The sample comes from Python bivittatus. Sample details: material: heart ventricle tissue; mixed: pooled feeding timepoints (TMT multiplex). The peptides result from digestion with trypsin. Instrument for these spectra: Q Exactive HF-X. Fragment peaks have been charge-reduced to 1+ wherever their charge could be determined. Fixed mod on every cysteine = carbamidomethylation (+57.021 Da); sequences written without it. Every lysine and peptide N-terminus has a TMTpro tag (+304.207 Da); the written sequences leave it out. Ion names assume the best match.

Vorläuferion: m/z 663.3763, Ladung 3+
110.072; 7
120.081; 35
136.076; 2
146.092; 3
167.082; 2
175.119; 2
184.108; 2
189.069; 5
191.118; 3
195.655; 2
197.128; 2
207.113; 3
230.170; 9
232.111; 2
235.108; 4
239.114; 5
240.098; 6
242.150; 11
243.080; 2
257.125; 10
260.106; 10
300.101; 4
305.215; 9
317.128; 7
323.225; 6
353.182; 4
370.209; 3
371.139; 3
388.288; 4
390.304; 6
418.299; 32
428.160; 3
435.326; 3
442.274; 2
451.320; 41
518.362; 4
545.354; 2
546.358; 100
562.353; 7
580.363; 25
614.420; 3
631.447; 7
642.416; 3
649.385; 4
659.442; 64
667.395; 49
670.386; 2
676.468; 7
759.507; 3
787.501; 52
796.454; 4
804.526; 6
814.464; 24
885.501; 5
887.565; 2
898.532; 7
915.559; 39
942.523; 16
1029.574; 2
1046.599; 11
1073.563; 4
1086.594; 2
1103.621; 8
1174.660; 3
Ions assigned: 451.320 (y1); 580.363 (y2); 667.395 (y3); 814.464 (y4); 885.501 (y5); 942.523 (y6); 1073.563 (y7); 418.299 (b1); 546.358 (b2); 659.442 (b3); 787.501 (b4); 915.559 (b5); 1046.599 (b6); 1103.621 (b7); 1174.660 (b8); 562.353 (y2-H2O); 649.385 (y3-H2O); 796.454 (y4-H2O); 642.416 (b3-NH3); 898.532 (b5-NH3); 1029.574 (b6-NH3); 1086.594 (b7-NH3); 390.304 (a1); 518.362 (a2); 631.447 (a3); 759.507 (a4); 887.565 (a5); 189.069 (int. MG); 207.113 (int. FS-CO); 232.111 (int. QM-CO); 235.108 (int. FS); 242.150 (int. QI); 257.125 (int. QQ); 260.106 (int. QM); 317.128 (int. QMG); 370.209 (int. QIQ); 120.081 (immonium F); 305.215 (tag ion)
Best match: IQIQQMGAFSEK
Posterior probability: 0.99
Molecular formula: C76[13C]14H148N18[15N]4O25S | Theoretical neutral mass: 1987.1058 Da | Bonds covered: 11 of 11 | Precursor neutral mass: 1987.107 Da | Order not shown by the fragments: none